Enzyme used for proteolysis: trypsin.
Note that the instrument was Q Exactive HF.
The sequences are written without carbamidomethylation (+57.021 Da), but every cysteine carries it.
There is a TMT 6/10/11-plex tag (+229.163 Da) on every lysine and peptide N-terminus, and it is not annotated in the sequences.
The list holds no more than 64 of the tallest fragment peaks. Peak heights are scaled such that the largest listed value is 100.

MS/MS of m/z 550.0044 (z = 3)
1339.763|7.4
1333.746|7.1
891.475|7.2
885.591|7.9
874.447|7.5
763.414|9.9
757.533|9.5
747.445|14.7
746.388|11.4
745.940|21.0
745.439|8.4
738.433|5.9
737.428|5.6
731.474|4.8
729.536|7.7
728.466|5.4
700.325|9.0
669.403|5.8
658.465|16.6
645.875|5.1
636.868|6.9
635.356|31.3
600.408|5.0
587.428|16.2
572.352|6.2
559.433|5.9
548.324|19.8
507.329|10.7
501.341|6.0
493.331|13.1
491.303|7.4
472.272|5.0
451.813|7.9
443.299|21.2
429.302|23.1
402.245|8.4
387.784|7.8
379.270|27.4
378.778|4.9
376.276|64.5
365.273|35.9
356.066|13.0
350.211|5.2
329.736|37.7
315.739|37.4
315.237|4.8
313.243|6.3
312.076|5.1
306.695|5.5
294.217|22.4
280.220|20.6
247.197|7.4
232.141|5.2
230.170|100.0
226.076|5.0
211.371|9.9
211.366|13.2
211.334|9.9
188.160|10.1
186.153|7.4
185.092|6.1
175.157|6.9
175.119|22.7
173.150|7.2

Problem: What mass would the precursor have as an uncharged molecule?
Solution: Result 1646.991 Da; calc: (m/z − 1.00728) × 3.

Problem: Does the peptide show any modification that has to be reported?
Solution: No.

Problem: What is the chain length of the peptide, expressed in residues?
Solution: Length: 9 residues.

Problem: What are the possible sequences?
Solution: KAVQQSGDK
Confidence: near certain
Other possibilities: -

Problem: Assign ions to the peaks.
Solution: 376.276: y1+ | 491.303: y2+ | 548.324: y3+ | 635.356: y4+ | 763.414: y5+ | 891.475: y6+ | 587.428: b1+ | 294.217: b1++ | 658.465: b2+ | 329.736: b2++ | 757.533: b3+ | 379.270: b3++ | 885.591: b4+ | 443.299: b4++ | 507.329: b5++ | 636.868: b8++ | 746.388: y5-NH3+ | 874.447: y6-NH3+ | 559.433: a1+ | 729.536: a3+ | 230.170: tag ion

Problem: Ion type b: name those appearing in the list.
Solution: b1, b2, b3, b4, b5 and b8.

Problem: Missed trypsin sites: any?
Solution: The peptide has 1, after K1.